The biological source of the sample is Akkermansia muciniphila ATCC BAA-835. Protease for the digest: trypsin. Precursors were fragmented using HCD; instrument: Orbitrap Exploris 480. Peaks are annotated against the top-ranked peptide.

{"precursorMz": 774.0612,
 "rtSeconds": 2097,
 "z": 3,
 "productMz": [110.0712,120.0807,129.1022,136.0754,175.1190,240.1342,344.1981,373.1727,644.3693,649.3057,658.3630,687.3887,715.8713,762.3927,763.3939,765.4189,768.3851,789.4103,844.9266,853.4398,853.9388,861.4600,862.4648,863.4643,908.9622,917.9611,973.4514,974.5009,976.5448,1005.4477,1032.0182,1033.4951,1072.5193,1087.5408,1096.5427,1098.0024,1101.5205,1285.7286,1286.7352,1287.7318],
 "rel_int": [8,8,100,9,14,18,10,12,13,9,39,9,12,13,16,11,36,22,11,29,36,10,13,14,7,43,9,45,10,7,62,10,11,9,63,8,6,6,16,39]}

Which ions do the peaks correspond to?
1096.5427 y18^2
1032.0182 y17^2
974.5009 y16^2
917.9611 y15^2
658.3630 y11^2
768.3851 parent-NH3^3
853.9388 y14^2 isotope
853.4398 y14^2
789.4103 y13^2
240.1342 b2-H2O
175.1190 y1
715.8713 y12^2
373.1727 b3
1072.5193 y9-NH3
844.9266 y14-NH3^2
344.1981 y5^2
973.4514 y8-NH3
687.3887 y5
1087.5408 y18-H2O^2
120.0807 Imm-F
908.9622 y15-H2O^2
1005.4477 b8
1101.5205 b9-NH3

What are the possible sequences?
  KEDLEQFDLIVGMDRENLR: 99%
Probable second peptide in the scan: MKPTLLVLAAGMGSR (2+, m/z 772.94): y7 649.3057, y8 762.3927, y9 861.4600, y13 1285.7286